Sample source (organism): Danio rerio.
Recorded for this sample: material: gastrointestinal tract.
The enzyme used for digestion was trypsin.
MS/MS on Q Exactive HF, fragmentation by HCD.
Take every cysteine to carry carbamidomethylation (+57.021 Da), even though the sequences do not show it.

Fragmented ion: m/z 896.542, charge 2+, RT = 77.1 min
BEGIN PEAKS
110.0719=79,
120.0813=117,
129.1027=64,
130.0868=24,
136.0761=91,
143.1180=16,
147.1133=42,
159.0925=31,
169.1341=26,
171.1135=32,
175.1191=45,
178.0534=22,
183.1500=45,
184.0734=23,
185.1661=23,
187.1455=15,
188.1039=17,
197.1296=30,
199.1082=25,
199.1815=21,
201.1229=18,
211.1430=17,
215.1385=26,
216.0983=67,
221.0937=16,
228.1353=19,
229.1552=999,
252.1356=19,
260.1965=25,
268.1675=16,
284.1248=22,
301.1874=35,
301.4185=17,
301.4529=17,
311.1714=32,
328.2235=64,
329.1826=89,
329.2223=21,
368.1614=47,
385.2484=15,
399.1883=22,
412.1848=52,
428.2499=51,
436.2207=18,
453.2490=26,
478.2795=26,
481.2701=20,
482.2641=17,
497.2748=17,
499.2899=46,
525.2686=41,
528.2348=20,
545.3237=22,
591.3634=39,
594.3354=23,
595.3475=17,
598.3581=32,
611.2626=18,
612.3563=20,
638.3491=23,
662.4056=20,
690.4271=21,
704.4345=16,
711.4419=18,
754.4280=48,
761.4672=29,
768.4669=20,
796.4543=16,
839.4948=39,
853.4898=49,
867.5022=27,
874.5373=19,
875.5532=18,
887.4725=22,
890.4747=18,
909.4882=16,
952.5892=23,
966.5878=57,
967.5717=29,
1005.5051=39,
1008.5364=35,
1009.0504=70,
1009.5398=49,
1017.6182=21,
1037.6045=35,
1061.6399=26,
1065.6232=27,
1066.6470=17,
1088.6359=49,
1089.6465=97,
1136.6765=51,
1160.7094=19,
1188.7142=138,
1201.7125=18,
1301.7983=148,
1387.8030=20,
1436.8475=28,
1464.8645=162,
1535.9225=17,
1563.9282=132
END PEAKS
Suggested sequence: NTLVAVLGALHVLYVPL
Conf.: 0.99
PTMs: none | Share of listed intensity explained: 56% | Cleavages seen: 14 of 16 | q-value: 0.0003 | From protein: Uncharacterized protein LOC767682 (sb:cb283, Q08CQ0) | Residues: 120-136 | Peptide ends: one end was not made by the enzyme | Stretches of unproven order: N1-T2, P16-L17
Explained peaks: y2 = 229.1552, y3 = 328.2235, b2 = 216.0983, b3 = 329.1826, b4 = 428.2499, b5 = 499.2899, b6 = 598.3581, b7 = 711.4419, b8 = 768.4669, b9 = 839.4948, b10 = 952.5892, b11 = 1089.6465, b11++ = 545.3237, b12 = 1188.7142, b13 = 1301.7983, b14 = 1464.8645, b15 = 1563.9282, y2-H2O = 211.1430, b3-H2O = 311.1714, b5-NH3 = 482.2641, a2 = 188.1039, a3 = 301.1874, internal-VA-CO = 143.1180, internal-VP-CO = 169.1341, internal-VA = 171.1135, internal-TL-CO = 187.1455, internal-VP = 197.1296, internal-TL = 215.1385, internal-TLVA = 385.2484, H immonium = 110.0719, Y immonium = 136.0761